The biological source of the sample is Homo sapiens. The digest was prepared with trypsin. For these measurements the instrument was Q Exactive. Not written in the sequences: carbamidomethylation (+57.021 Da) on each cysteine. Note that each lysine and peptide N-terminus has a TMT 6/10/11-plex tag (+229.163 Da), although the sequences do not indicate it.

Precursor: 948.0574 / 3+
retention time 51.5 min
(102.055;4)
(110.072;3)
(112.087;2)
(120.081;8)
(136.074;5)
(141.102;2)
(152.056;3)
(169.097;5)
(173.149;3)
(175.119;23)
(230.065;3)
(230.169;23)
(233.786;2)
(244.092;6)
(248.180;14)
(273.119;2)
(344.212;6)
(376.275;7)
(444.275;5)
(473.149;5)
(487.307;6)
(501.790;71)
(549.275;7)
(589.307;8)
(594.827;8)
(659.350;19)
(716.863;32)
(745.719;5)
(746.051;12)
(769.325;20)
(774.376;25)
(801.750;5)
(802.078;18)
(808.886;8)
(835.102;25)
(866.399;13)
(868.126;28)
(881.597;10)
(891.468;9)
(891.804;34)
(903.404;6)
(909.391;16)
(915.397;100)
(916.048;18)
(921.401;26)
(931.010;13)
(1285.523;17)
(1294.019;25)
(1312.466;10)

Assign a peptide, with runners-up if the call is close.
NWKDWEDDS(ph)DEDMSNFDR
Probability: 99%
Alternatives: -

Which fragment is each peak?
y1 at 175.119, y6 at 769.325, b1 at 344.212, b3^2 at 444.275, b4^2 at 501.790, b5^2 at 594.827, b6^2 at 659.350, b7^2 at 716.863, b8^2 at 774.376, b10^2 at 915.397, y2-NH3 at 273.119, y11-H3PO4 at 1312.466, b9-H3PO4^2 at 808.886, b10-H3PO4^2 at 866.399, b17-H3PO4^2 at 1285.523, imm(E) at 102.055, imm(R-NH3) at 112.087, imm(F) at 120.081, intact tag at 230.169

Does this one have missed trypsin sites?
Missed after K3; count 1.

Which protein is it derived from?
Prostaglandin E synthase 3 (PTGES3, Q15185), residues 105 to 122.